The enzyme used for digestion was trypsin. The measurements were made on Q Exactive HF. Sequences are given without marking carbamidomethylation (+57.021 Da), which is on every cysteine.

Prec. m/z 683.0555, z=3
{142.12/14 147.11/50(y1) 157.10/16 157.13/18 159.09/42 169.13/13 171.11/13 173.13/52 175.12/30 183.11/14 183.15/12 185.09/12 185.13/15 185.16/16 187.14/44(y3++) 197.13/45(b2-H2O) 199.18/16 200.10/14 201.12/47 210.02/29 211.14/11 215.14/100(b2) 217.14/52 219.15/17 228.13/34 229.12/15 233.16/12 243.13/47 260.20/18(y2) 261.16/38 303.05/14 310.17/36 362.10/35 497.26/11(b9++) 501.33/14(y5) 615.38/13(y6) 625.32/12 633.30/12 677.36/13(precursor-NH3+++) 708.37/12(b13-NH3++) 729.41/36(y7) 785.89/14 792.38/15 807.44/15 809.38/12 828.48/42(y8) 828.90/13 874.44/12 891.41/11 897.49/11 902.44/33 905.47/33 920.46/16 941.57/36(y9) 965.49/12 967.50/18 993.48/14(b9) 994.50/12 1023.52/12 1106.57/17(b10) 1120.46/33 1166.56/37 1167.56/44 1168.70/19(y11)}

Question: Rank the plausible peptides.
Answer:
  ITEEVGHINILVNNAGIIK [99%]